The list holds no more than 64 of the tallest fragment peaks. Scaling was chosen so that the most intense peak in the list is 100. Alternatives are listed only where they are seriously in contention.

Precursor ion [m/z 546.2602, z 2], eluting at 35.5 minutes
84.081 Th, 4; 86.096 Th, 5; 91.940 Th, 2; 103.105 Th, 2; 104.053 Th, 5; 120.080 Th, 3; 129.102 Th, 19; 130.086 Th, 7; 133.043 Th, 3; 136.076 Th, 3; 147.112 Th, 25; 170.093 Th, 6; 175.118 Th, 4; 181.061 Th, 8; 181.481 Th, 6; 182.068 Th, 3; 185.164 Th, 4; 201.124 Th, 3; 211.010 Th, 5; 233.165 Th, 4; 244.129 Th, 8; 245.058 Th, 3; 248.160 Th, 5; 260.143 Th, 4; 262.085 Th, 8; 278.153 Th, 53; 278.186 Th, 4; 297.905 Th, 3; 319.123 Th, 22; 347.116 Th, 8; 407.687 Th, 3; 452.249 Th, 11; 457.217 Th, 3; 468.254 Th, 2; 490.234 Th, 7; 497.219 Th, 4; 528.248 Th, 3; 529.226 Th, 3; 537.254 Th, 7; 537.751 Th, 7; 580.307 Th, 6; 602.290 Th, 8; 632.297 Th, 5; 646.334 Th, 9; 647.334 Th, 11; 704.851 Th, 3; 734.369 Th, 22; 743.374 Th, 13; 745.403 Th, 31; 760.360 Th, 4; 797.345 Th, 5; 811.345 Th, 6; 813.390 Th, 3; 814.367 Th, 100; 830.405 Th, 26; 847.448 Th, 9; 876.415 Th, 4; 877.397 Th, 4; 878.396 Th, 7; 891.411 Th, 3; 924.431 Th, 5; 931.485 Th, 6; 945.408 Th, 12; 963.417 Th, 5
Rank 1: C(+57.02)WVRPDMK (confidence 99%)
PTMs: carbamidomethylation on C1; Monoisotopic mass: 1090.5052 Da; Mass error: +0.6 ppm; Intensity explained: 59%; Bonds covered: 6 of 7; Source protein: Leucine--tRNA ligase, cytoplasmic (LARS1, Q9P2J5); Location: 305-312; Observed mass: 1090.506 Da; Order taken from the database: P5-D6
Peak assignments: 84.081 is K-NH3 immonium | 104.053 is M immonium | 129.102 is y1-H2O | 130.086 is y1-NH3 | 133.043 is a1 | 147.112 is y1 | 260.143 is y2-H2O | 278.153 is y2 | 319.123 is a2 | 347.116 is b2 | 407.687 is b6 2+ | 468.254 is int(VRPD) | 490.234 is y4 | 537.254 is p-H2O 2+ | 537.751 is p-NH3 2+ | 602.290 is b4 | 646.334 is y5 | 745.403 is y6 | 797.345 is b6-NH3 | 814.367 is b6 | 931.485 is y7 | 945.408 is b7

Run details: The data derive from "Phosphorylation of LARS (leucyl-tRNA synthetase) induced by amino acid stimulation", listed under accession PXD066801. Derived from Homo sapiens. Sample details: strain: HEK293T; material: cells; genotype: overexpression of FLAG-tagged LARS; extract: anti-FLAG affinity purification, in-gel digest of LARS band. The digest was prepared with trypsin. For these measurements the instrument was Orbitrap Eclipse.